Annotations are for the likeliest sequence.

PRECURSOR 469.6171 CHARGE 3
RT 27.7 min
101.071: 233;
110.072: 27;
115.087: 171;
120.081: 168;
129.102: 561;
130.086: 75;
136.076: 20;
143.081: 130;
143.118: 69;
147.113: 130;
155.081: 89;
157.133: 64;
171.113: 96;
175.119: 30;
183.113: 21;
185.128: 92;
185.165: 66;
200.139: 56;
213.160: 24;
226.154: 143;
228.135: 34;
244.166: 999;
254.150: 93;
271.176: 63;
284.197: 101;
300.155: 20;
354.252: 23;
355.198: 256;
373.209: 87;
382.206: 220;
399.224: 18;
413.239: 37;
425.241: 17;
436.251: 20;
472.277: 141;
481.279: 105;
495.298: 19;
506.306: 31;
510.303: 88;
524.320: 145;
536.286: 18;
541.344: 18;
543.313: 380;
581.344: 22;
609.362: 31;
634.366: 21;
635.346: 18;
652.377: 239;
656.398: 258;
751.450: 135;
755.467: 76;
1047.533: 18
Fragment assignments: [(147.113, "y1 +K"), (244.166, "y2 +P"), (373.209, "y3 +E"), (472.277, "y4 +V"), (543.313, "y5 +A"), (656.398, "y6 +I"), (755.467, "y7 +V"), (143.081, "b2 +AA"), (271.176, "b3 +K"), (524.320, "b6 +PGV"), (652.377, "b7 +Q"), (751.450, "b8 +V"), (129.102, "y1-H2O"), (130.086, "y1-NH3"), (226.154, "y2-H2O"), (355.198, "y3-H2O"), (254.150, "b3-NH3"), (506.306, "b6-H2O"), (634.366, "b7-H2O"), (635.346, "b7-NH3"), (115.087, "a2"), (143.118, "internal AV-CO"), (155.081, "internal PG"), (157.133, "internal IA-CO"), (171.113, "internal AV"), (185.128, "internal IA"), (185.165, "internal VI-CO"), (200.139, "internal AK"), (213.160, "internal VI"), (228.135, "internal VQ"), (284.197, "internal VIA"), (300.155, "internal AVE"), (382.206, "internal PGVQ"), (413.239, "internal IAVE"), (481.279, "internal PGVQV"), (101.071, "immonium Q")]
Sequence: AAKPGVQVIAVEPK
How sure: 0.99
PTMs: none; Formula: C64H111N17O18; Mass error: +0.1 ppm; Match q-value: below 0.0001; Source protein: Cysteine synthase A (cysK, A0ACD4B229); Neutral mass: 1405.829 Da

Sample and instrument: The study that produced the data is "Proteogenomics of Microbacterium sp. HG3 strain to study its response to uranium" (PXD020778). In terms of species, the sample is from Microbacterium sp. The peptides result from digestion with trypsin. The mass spectrometer used for acquisition was Q Exactive HF.